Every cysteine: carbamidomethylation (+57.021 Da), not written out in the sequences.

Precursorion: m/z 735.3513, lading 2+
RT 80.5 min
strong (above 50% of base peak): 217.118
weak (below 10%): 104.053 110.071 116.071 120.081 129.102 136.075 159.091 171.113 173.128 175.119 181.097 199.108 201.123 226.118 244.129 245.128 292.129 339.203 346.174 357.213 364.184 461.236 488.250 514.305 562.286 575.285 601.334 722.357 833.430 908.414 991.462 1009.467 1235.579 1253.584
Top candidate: DKLSMFGETPFPT
Confidence in the match: firm, 99%
Modifications: none; Formula: C67H100N14O21S; Error: -1.9 ppm; Bond coverage: 8 of 12; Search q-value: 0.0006; Protein: Uncharacterized protein (DPMN_108715, A0A9D4K9F4); Location: 658-670; Neutral mass: 1468.688 Da; Order taken from the database: D1-K2, S4-M5, G7-E8, P12-T13
Explained peaks: imm. M = 104.053, imm. F = 120.081, int LS-CO = 173.128, y2-H2O = 199.108, int LS = 201.123, y2 = 217.118, b2-H2O = 226.118, b2 = 244.129, int PF = 245.128, b3-H2O = 339.203, y3-H2O = 346.174, b3 = 357.213, y3 = 364.184, y4 = 461.236, y5 = 562.286, b5 = 575.285, b6 = 722.357, b8 = 908.414, b9-H2O = 991.462, b9 = 1009.467, b11-H2O = 1235.579, b11 = 1253.584

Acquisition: Organism: Dreissena polymorpha. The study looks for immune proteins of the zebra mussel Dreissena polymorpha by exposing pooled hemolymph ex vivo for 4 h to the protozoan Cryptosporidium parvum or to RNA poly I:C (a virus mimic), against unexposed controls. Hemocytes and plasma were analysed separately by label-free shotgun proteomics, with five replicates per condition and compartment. Peptides were generated by digestion with trypsin. Mass spectrometer: Q Exactive HF.